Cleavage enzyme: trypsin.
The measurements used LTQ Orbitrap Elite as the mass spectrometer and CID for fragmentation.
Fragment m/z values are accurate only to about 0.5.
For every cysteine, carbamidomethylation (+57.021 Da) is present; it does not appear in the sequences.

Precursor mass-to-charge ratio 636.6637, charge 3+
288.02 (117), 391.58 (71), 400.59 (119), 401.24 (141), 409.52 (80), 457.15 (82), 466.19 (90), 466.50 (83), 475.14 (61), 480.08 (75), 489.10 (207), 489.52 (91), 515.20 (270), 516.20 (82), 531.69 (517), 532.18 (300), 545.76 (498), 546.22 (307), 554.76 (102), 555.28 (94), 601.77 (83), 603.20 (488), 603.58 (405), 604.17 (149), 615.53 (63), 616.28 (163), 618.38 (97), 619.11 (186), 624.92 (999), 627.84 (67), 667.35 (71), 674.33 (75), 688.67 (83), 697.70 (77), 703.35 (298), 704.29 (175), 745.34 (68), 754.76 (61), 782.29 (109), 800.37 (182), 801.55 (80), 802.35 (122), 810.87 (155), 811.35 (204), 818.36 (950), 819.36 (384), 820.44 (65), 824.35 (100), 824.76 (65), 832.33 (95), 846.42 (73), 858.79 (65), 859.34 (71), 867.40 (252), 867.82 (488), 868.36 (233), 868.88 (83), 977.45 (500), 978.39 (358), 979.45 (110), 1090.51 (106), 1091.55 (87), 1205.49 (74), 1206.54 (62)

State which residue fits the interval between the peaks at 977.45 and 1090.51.
A residue mass of 113.08, that of leucine or isoleucine (L/I), matches the observed gap of 113.06.

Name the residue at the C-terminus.
R (arginine).

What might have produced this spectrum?
FILHYGDMIDSTNLLR - probable, 90%

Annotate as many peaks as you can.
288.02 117 y_2
391.58 71 ?
400.59 119 ?
401.24 141 y_3
409.52 80 ?
457.15 82 y_8-H2O 2+
466.19 90 y_8 2+
466.50 83 ?
475.14 61 ?
480.08 75 b_8-H2O 2+
489.10 207 b_8 2+
489.52 91 ?
515.20 270 y_4
516.20 82 y_4 M+1
531.69 517 y_9 2+
532.18 300 ?
545.76 498 b_9 2+
546.22 307 ?
554.76 102 ?
555.28 94 ?
601.77 83 ?
603.20 488 b_10 2+
603.58 405 ?
604.17 149 ?
615.53 63 ?
616.28 163 y_5
618.38 97 ?
619.11 186 ?
624.92 999 ?
627.84 67 ?
667.35 71 ?
674.33 75 b_5
688.67 83 ?
697.70 77 ?
703.35 298 y_6
704.29 175 y_6 M+1
745.34 68 b_13-H2O 2+
754.76 61 b_13 2+
782.29 109 ?
800.37 182 y_7-H2O
801.55 80 y_7-H2O M+1
802.35 122 b_14-NH3 2+ or b_14-H2O 2+
810.87 155 ?
811.35 204 b_14 2+
818.36 950 y_7
819.36 384 y_7 M+1
820.44 65 ?
824.35 100 y_14 2+
824.76 65 ?
832.33 95 ?
846.42 73 b_7
858.79 65 ?
859.34 71 ?
867.40 252 ?
867.82 488 b_15 2+
868.36 233 ?
868.88 83 ?
977.45 500 b_8
978.39 358 b_8 M+1
979.45 110 ?
1090.51 106 b_9
1091.55 87 b_9 M+1
1205.49 74 b_10
1206.54 62 b_10 M+1

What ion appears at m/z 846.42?
m/z 846.42 represents b_7, namely the first 7 residues (FILHYGD), charge 1+.

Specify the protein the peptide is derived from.
GDP-mannose 4,6-dehydratase (GUK36_38270, A0A6P0DPP8, Rhizobium leguminosarum), residues 58 to 73; it is shared, with other genes numbering 2.

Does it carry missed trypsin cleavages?
Count: 0.

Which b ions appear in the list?
b5, b7, b8, b9, b10, b13, b14 and b15.